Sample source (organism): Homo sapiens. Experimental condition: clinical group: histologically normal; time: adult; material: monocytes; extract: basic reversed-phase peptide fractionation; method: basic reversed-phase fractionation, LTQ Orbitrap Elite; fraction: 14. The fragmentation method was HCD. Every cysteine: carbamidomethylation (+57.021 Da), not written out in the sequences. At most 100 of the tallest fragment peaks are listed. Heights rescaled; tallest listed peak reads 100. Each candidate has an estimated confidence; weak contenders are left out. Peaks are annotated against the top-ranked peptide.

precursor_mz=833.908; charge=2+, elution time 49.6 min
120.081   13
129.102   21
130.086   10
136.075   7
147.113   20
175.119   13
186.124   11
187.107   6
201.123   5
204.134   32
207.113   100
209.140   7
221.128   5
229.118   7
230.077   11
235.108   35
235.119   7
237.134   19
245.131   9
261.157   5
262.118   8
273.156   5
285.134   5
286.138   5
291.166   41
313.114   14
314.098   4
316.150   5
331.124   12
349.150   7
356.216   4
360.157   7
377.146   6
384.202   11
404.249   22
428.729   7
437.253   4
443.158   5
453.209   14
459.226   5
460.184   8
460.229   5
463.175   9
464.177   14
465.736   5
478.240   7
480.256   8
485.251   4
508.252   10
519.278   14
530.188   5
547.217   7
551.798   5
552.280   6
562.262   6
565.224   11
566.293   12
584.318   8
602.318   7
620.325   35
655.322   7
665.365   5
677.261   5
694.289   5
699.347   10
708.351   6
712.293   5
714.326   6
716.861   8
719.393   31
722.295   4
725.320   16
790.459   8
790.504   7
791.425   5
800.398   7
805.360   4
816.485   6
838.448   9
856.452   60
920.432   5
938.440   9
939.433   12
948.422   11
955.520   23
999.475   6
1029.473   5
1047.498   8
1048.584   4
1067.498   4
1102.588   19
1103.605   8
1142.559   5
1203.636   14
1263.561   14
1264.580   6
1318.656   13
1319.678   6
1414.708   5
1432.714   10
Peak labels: {"y1 +K": 147.113, "y2 +G": 204.134, "y3 +S": 291.166, "y4 +L": 404.249, "y5 +D": 519.278, "y6 +T": 620.325, "y7 +V": 719.393, "y8 +H": 856.452, "y8^2+": 428.729, "y9 +V": 955.520, "y10 +F": 1102.588, "y10^2+": 551.798, "y11 +T": 1203.636, "y11^2+": 602.318, "y12 +D": 1318.656, "y13 +N": 1432.714, "y13^2+": 716.861, "b2 +SF": 235.108, "b3 +N": 349.150, "b4 +D": 464.177, "b5 +T": 565.224, "b6 +F": 712.293, "b8 +VH": 948.422, "b9 +V": 1047.498, "b11 +TD": 1263.561, "y1-H2O": 129.102, "y1-NH3": 130.086, "y2-H2O": 186.124, "y2-NH3": 187.107, "y3-H2O": 273.156, "y8-H2O": 838.448, "b5-H2O": 547.217, "b6-H2O": 694.289, "b9-H2O": 1029.473, "a2": 207.113, "int. VT": 201.123, "int. VH-CO": 209.140, "int. DL": 229.118, "int. ND": 230.077, "int. VH": 237.134, "int. FN": 262.118, "int. NDT-H2O": 313.114, "int. VTD": 316.150, "int. NDT": 331.124, "int. FND": 377.146, "int. FVH": 384.202, "int. VHVT": 437.253, "int. HVTD": 453.209, "int. TFVH": 485.251, "imm. F": 120.081}
Call: SFNDTFVHVTDLSGK [99%]
Bonds covered: 13 of 14
Protein's organism: Homo sapiens
Residues whose order the peaks leave open: S1-F2